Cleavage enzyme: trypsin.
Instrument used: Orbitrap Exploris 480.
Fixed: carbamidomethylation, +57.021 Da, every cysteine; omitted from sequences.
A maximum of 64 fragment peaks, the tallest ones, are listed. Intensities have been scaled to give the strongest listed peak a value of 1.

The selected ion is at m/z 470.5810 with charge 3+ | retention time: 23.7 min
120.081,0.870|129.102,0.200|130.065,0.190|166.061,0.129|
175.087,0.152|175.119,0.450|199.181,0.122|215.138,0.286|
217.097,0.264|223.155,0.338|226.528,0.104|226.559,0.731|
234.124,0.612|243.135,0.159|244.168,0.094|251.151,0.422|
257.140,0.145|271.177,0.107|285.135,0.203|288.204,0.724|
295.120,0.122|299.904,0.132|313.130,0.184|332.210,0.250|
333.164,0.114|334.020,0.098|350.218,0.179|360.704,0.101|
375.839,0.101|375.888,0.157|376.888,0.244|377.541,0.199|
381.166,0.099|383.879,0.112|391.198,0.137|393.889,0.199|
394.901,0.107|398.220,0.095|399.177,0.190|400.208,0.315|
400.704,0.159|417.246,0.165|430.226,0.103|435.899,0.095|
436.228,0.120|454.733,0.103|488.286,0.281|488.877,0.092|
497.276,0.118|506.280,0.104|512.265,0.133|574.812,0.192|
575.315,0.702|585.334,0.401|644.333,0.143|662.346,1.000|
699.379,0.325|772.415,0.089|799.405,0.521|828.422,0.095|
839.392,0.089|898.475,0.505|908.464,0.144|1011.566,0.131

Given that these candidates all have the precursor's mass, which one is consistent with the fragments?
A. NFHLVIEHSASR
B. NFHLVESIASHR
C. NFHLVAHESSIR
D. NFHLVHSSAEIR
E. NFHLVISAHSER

D - NFHLVHSSAEIR. Matches among the b and y ions: 9 for A, 9 for B, 10 for C, 14 for D and 10 for E.

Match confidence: firm
Peak annotations:
ion	m/z
imm F	120.081
y1	175.119
int EI-28	215.138
int HL-28	223.155
a2	234.124
int EI	243.135
int HL	251.151
int FH-28	257.140
y2-17	271.177
int FH	285.135
y2	288.204
int HLV	350.218
b3-18	381.166
y7-18^2	391.198
int FHL	398.220
b3	399.177
y7^2	400.208
y3	417.246
y4	488.286
y9-18^2	497.276
y9^2	506.280
b4	512.265
y10^2	574.812
y5	575.315
y6-18	644.333
y6	662.346
y7	799.405
y8	898.475
y9	1011.566